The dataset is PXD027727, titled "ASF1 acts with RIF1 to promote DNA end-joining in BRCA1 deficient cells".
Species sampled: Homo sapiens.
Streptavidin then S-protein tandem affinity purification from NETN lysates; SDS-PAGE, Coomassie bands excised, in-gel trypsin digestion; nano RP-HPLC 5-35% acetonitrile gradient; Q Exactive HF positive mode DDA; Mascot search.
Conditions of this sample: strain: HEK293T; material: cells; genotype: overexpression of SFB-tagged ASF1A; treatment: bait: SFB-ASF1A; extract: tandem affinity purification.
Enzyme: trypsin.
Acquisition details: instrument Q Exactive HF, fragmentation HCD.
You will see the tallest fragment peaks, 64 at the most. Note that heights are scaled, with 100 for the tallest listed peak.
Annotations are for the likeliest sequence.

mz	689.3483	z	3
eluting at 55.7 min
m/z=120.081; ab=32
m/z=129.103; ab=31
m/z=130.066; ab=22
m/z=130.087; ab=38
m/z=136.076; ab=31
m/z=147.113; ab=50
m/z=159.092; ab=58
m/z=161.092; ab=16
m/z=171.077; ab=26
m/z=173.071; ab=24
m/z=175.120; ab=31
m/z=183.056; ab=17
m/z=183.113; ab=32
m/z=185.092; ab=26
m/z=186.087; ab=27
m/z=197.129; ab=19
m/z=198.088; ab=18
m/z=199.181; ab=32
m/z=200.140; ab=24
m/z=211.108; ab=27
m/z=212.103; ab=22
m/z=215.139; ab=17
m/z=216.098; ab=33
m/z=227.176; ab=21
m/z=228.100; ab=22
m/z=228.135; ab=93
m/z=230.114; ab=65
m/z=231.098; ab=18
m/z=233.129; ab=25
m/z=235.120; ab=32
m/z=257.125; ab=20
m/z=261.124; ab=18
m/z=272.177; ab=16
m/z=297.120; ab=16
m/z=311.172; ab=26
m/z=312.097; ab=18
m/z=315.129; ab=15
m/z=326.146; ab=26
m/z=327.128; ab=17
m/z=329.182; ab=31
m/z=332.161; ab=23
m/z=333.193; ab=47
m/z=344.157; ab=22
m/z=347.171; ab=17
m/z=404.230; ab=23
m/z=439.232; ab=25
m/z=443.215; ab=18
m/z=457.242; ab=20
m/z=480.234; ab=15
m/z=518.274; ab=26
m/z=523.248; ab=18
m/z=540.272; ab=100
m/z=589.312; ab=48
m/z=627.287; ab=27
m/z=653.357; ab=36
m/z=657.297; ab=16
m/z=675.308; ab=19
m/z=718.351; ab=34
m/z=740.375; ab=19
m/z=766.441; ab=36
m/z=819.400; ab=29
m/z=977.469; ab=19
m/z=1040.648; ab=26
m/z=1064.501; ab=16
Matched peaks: y1 +R 175.120, y3 +HM 443.215, y4 +P 540.272, y5 +L 653.357, y6 +L 766.441, b5 627.287, b6 +L 740.375, y4-17 523.248, internal NDP 327.128, imm F 120.081, imm Y 136.076
Top candidate: FDVHQLANDPYLLPHMR
Confidence: highly likely, 90%
Mods: none
Chemical formula: C94H140N26O25S
Calculated mass: 2065.0204 Da
Mass error: +1.3 ppm
Share of listed intensity explained: 20%
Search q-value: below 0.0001
Source protein: Serine/threonine-protein kinase tousled-like 1 (TLK1, Q9UKI8)
Taxon: Homo sapiens
Order not fixed by the main ion series: F1-Q5, A7-Y11, H15-M16